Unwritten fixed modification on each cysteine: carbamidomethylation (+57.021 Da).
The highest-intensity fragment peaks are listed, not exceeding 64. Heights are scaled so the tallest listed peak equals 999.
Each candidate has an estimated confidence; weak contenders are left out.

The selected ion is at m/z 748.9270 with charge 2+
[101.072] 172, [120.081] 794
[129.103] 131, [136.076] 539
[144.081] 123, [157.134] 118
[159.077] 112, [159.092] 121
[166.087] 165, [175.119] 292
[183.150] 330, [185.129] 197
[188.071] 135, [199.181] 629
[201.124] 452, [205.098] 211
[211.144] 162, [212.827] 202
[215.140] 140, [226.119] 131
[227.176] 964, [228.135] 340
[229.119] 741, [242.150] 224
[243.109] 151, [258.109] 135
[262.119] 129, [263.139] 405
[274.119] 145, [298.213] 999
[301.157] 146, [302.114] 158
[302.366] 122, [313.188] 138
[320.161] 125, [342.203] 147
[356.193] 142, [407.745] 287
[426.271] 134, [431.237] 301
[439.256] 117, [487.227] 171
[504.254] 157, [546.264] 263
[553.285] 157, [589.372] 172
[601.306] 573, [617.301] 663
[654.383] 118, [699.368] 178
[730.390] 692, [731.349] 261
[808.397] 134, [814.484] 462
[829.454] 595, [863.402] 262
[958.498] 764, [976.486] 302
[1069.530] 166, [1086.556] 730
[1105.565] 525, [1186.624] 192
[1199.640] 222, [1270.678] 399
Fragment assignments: 175.119 y1 +R, 431.237 y3 +QQ, 546.264 y4 +N(+0.98), 617.301 y5 +A, 730.390 y6 +I, 829.454 y7 +V, 958.498 y8 +E, 1086.556 y9 +Q, 1199.640 y10 +L, 1270.678 y11 +A, 227.176 b2 +IL, 298.213 b3 +A, 1069.530 y9-NH3, 199.181 a2, 313.188 ALQ internal, 342.203 EVI internal, 426.271 LALQ internal, 101.072 Q immonium
Peptide: ILALQEVIAN(+0.98)QQR
Estimated confidence: 80%
Also possible: ILALQEVIANQQ(+0.98)R, probability 10%; ILALQEVIANQ(+0.98)QR, probability 10%
Localization is not certain.
Taxon: Legionella pneumophila

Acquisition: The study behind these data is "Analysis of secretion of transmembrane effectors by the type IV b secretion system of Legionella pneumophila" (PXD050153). In terms of species, the sample is from Legionella pneumophila. Proteins were digested with trypsin. MS/MS on Q Exactive, fragmentation by HCD.